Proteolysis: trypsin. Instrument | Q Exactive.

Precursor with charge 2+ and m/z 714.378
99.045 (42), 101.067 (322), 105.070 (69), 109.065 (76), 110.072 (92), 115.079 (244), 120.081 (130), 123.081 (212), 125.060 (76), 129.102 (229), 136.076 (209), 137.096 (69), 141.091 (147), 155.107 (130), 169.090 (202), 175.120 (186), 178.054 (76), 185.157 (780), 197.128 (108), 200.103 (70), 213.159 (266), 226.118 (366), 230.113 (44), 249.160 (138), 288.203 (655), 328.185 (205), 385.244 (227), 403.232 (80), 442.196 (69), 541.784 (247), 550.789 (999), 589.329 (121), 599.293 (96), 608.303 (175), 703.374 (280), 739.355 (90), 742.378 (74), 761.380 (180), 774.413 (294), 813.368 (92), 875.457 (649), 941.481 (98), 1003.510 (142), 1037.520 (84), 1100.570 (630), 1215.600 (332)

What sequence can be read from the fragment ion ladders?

Precursor at m/z 714.378 and 2+, hence neutral mass 1426.741 Da.

Take water plus a proton (19.018) as the start and read the y series from the C-terminus:
y1 175.120: +156.102 = R
y2 288.203: +113.083 = L/I
y3 403.232: +115.029 = D
y 589.329: +186.097 = a gap that fits W, or S + V (order open)
y 703.374: +114.045 = N
y 774.413: +71.039 = A
y 875.457: +101.044 = T
y 1003.510: +128.053 = Q
y 1100.570: +97.060 = P
y 1215.600: +115.030 = D
End of the y ladder to MH+: 212.15 = a gap that fits L/I + V (order open)

b fragments, read from the N-terminus, starting with one proton (1.007):
b2 213.159: +212.152 = a gap that fits L/I + V (order open)
b3 328.185: +115.026 = D

Combined: (212.152 Da)DPQTAN(186.097 Da)DLR. These steps give only the mass of each gap. Mass does not tell L from I, so L stands for either.

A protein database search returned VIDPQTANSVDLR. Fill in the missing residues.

The gap of 212.152 is VI, calculated 212.152.
The gap of 186.097 is SV, calculated 186.100.
Calculated mass 1426.742 Da; observed 1426.741 Da.

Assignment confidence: secure
Annotated peaks: y1 = 175.120; b2 = 213.159; int(PQ) = 226.118; int(QT) = 230.113; y2 = 288.203; b3 = 328.185; y3 = 403.232; int(DPQT) = 442.196; y10-H2O^2 = 541.784; y10^2 = 550.789; y5 = 589.329; y11-H2O^2 = 599.293; y11^2 = 608.303; y6 = 703.374; y7 = 774.413; y8 = 875.457; y9 = 1003.510; y10 = 1100.570; y11 = 1215.600